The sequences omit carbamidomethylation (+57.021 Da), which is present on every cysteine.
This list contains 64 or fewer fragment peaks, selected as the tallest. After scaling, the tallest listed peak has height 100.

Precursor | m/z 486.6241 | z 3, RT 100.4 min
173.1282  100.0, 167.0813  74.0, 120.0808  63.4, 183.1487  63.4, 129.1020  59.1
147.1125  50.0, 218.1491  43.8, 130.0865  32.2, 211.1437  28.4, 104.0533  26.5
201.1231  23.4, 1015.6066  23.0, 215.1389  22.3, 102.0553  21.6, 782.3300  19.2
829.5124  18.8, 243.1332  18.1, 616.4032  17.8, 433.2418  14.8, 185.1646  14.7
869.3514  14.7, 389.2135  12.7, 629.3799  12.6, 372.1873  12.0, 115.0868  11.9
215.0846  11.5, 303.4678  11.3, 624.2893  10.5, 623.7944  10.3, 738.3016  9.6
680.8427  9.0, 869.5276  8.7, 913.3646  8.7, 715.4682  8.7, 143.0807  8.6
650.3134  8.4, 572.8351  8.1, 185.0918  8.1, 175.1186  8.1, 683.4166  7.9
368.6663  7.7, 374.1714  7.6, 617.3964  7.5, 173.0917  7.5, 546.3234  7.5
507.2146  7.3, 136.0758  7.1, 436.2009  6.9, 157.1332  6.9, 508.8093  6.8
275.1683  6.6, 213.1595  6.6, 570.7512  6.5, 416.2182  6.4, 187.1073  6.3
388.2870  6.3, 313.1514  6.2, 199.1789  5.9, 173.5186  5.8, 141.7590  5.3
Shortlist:
* SLLESVNVLDKIK [confident, 99%]
PTMs: none; Formula: C65H116N16O21; Monoisotopic mass: 1456.8501 Da; Precursor mass error: +0.3 ppm; Intensity explained: 36%; Cleavages seen: 8 of 12; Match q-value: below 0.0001; Observed mass: 1456.850 Da
Annotation: {"147.1125": "y1 +K", "388.2870": "y3 +KI", "616.4032": "y5 +LD", "715.4682": "y6 +V", "829.5124": "y7 +N", "1015.6066": "y9 +SV", "572.8351": "y10^2+ +E", "629.3799": "y11^2+ +L", "201.1231": "b2 +SL", "129.1020": "y1-H2O", "130.0865": "y1-NH3", "173.1282": "a2", "102.0553": "imm E"}

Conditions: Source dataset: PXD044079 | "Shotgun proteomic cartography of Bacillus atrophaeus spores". The sample originates from Bacillus atrophaeus ATCC 9372. Experimental condition: strain: ATCC 9372; material: spores; extract: SDS-PAGE single band, trypsin digest. Protein cleavage by trypsin. Instrument: Q Exactive HF.